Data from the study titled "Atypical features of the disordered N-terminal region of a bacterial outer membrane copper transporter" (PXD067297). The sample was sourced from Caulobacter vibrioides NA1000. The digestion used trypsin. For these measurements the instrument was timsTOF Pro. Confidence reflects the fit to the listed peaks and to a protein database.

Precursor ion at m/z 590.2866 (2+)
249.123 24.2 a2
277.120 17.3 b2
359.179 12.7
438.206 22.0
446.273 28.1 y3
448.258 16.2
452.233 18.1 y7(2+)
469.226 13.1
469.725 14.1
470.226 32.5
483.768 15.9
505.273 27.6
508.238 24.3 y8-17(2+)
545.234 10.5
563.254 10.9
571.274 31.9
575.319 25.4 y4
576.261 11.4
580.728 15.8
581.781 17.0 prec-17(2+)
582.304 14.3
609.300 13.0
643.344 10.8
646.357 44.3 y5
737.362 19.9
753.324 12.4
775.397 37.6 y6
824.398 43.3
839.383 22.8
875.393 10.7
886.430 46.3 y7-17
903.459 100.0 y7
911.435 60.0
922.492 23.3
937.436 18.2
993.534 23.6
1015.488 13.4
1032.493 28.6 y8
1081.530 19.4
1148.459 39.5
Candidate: FEQEAELWK
Estimated confidence: very strong, 99%
Elemental formula: C55H78N12O17; Matched intensity: 42%; Bonds covered: 6 of 8; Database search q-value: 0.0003; Taxon: Caulobacter vibrioides
Probable second peptide in the scan: VGLSSTMGPGFK (2+, m/z 590.80): 448.26 (y4); 737.36 (y7); 824.40 (y8); 911.44 (y9); 1081.53 (y11)